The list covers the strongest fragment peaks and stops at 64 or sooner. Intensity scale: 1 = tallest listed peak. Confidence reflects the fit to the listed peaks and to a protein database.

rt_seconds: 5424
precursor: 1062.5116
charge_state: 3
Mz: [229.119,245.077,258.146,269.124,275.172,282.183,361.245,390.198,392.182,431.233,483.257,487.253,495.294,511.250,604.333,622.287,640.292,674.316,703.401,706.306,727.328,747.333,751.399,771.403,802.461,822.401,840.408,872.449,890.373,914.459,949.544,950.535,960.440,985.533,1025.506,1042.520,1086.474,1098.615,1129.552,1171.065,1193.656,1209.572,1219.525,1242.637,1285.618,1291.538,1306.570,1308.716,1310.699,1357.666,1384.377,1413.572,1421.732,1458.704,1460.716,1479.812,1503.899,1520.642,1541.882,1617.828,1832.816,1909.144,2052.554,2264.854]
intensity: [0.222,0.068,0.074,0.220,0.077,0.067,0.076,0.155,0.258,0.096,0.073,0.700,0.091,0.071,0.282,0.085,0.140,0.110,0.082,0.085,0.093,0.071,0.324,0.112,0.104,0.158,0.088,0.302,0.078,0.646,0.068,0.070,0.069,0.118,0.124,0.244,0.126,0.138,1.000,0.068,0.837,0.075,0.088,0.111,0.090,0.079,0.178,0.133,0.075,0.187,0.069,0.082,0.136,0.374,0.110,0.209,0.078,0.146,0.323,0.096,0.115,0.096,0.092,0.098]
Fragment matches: y3 = 361.245 | y5 = 604.333 | y6 = 751.399 | y7 = 914.459 | y8 = 1042.520 | y9 = 1129.552 | y10 = 1242.637 | y11 = 1357.666 | y12 = 1458.704 | b7-H2O = 640.292 | b8-H2O = 727.328 | b9-H2O = 840.408 | PLIGN internal = 495.294
Candidate peptides:
1. GDGDLTVSLPLIGNDEMTDLSQYFNETIK 90%
Modified residues: none; Elemental formula: C138H217N33O51S; Theoretical neutral mass: 3184.5122 Da; Precursor mass error: +0.2 ppm; Matched intensity: 34%; Protein match: Cache domain protein (TPHV1_210084, A0A0B7GYV9); Neutral mass: 3184.513 Da; Residues whose order the peaks leave open: G1-M17, N25-E26, T27-K29
Apparently also in the isolation window: TINTAIDEIANEIYFPGNLLITGNIPNEK (3+, m/z 1063.22): y3 = 390.198 | y4 = 487.253 | y7 = 771.403 | y8 = 872.449 | y9 = 985.533 | y10 = 1098.615 | y14 = 1479.812

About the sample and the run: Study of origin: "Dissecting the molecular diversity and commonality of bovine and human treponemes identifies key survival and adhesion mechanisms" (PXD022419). Sample conditions: organism: Treponema phagedenis; material: cell pellet. The proteins had been digested by trypsin. The mass spectrometer used for acquisition was Q Exactive.